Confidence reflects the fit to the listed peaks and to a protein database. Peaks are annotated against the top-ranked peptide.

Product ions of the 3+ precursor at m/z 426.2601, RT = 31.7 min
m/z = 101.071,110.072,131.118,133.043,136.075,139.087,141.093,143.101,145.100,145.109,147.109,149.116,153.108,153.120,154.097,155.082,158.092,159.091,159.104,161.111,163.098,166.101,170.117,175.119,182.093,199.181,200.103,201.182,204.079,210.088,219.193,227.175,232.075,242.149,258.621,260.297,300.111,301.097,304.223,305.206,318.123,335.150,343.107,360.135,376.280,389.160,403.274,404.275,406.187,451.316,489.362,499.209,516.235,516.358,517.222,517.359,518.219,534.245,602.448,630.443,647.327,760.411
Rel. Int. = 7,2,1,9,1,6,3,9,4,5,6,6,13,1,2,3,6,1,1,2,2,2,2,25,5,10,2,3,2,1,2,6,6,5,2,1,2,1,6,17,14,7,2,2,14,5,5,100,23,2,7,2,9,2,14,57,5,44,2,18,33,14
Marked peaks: 175.119 [y1] | 335.150 [y2] | 406.187 [y3] | 534.245 [y4] | 647.327 [y5] | 760.411 [y6] | 404.275 [b1] | 517.359 [b2] | 630.443 [b3] | 158.092 [y1-NH3] | 318.123 [y2-NH3] | 389.160 [y3-NH3] | 516.235 [y4-H2O] | 517.222 [y4-NH3] | 376.280 [a1] | 489.362 [a2] | 602.448 [a3] | 199.181 [int IL-CO] | 200.103 [int QA] | 204.079 [int AC(cam)-CO] | 227.175 [int IL] | 232.075 [int AC(cam)] | 242.149 [int IQ] | 360.135 [int QAC(cam)] | 101.071 [imm(Q)] | 133.043 [imm(C(cam))]
Sequence: (itraq8)-VILIQAC(cam)R
Estimated probability: 0.95
Could also be: none close
Calculated monoisotopic mass: 1275.7640 Da | Precursor error: -4.3 ppm | Matched intensity: 77% | Cleavages seen: 7 of 7 | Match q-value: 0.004 | Neutral mass: 1275.758 Da | Stretches of unproven order: none

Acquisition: Digestion protease: trypsin. MS/MS acquired on Q Exactive.